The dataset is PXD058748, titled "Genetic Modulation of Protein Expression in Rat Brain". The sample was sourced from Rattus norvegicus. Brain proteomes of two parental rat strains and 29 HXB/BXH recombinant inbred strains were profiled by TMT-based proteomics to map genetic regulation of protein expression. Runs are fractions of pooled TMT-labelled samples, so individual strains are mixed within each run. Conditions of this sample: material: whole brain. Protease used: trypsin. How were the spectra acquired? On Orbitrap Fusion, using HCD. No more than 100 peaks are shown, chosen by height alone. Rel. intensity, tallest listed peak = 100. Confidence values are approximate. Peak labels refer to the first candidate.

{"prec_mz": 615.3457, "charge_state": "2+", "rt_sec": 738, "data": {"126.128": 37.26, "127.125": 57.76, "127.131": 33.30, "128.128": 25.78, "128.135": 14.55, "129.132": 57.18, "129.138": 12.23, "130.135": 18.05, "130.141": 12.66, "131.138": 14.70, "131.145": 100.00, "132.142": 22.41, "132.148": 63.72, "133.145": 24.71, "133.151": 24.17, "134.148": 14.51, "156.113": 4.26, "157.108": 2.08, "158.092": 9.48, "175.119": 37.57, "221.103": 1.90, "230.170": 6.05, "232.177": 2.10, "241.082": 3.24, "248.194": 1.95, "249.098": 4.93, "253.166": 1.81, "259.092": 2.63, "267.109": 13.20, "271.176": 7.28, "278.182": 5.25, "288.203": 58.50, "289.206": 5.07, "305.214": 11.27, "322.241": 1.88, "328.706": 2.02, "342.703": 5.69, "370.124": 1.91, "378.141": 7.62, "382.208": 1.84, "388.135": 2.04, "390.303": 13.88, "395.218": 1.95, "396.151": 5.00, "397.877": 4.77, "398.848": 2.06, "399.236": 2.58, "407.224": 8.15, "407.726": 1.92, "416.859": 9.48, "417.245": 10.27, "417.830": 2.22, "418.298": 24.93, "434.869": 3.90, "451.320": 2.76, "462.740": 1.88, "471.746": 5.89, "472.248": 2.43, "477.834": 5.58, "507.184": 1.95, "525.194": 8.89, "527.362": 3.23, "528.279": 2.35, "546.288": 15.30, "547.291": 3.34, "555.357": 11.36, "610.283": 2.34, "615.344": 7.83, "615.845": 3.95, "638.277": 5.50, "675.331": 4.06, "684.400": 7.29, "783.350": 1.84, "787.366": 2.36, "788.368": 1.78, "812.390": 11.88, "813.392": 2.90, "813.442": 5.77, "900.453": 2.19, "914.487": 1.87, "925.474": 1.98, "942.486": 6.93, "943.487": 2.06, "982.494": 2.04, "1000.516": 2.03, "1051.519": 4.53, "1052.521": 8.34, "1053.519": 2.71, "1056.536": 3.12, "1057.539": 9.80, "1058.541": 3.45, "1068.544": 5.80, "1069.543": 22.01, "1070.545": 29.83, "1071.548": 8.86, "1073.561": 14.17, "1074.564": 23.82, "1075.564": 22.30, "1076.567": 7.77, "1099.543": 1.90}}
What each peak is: y1 +R 175.119, y2 +L 288.203, y3 +E 417.245, y4 +E 546.288, y5 +E 675.331, y6 +H 812.390, b1 +(+304.21)-L 418.298, b2 +H 555.357, b3 +E 684.400, b4 +E 813.442, b4²⁺ 407.224, b5 +E 942.486, b5²⁺ 471.746, y1-H2O 157.108, y1-NH3 158.092, y2-NH3 271.176, y3-H2O 399.236, y4-H2O 528.279, b5-H2O²⁺ 462.740, a1 390.303, a2 527.362, a5 914.487, precursor²⁺ 615.344, int. EE-H2O 241.082, int. HE-H2O 249.098, int. EE 259.092, int. HE 267.109, int. EEE-H2O 370.124, int. HEE-H2O 378.141, int. EEE 388.135, int. HEE 396.151, int. HEEE 525.194, cleaved tag 305.214, reporter ion 126.128, reporter ion 127.125, reporter ion 127.131, reporter ion 128.128, reporter ion 128.135, reporter ion 129.132, reporter ion 129.138, reporter ion 130.135, reporter ion 130.141, reporter ion 131.138, reporter ion 131.145, reporter ion 132.142, reporter ion 132.148, reporter ion 133.145, reporter ion 133.151, reporter ion 134.148, y2 isotope 289.206, b4²⁺ isotope 407.726, b5²⁺ isotope 472.248, y4 isotope 547.291, precursor²⁺ isotope 615.845, y6 isotope 813.392, b5 isotope 943.487
Top candidate: (+304.21)-LHEEELR [50%] or (+304.21)-IHEEEIR [50%]
The I/L forms fit the peaks equally well.
Neutral mass: 1228.677 Da